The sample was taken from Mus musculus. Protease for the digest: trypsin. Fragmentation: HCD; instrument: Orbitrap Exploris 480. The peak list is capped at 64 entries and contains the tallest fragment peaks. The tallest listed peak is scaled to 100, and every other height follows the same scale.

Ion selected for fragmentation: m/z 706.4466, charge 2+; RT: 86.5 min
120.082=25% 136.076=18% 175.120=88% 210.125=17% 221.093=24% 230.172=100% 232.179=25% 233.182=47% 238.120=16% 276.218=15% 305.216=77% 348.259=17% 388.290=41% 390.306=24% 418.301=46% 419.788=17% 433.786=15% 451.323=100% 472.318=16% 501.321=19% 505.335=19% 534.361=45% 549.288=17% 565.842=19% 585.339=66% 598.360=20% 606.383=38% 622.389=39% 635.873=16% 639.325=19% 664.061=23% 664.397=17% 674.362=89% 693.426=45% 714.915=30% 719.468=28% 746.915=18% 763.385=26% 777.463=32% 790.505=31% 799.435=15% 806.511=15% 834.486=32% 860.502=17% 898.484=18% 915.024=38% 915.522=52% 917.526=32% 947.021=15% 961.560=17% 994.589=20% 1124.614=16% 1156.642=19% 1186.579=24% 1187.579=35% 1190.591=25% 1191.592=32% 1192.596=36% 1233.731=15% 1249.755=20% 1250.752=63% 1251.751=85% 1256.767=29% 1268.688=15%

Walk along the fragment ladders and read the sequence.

The precursor appears at m/z 706.4466 with charge 2+; its neutral mass is 1410.879 Da.

Beginning at water plus a proton (19.018), read the y ions from the C-terminus:
y1 451.323: +432.305 = K(+304.21)
y3 622.389: +171.066 = a gap (could be G + N, in either order)
y4 693.426: +71.037 = A
y5 806.511: +113.085 = L/I
y7 994.589: +188.078 = a gap (could be G + M, or S + T, in either order)
Spacing between the final y ion and MH+: 417.30 = L/I with the terminal +304.21

From the N-terminus, the b series, with one proton (1.007) as its origin:
b1 418.301: +417.294 = L/I with the terminal +304.21
b2 505.335: +87.034 = S
b3 606.383: +101.048 = T
b4 719.468: +113.085 = L/I
b5 790.505: +71.037 = A
Spacing between the final b ion and MH+ minus water: 603.37 = a gap, not read here

These singly charged ions give only part of the sequence: [TMTpro]-LSTLA[171.066 Da]K[TMTpro]. Read L as L or I.

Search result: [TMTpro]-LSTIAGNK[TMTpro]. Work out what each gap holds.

171.066 = GN (calculated 171.064)
Total: 1410.869 Da calculated, 1410.879 Da from the precursor.

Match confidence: 99%
Matched peaks: y1 at 451.323; y3 at 622.389; y4 at 693.426; y5 at 806.511; y7 at 994.589; b1 at 418.301; b2 at 505.335; b3 at 606.383; b4 at 719.468; b5 at 790.505; a1 at 390.306; tag ion at 305.216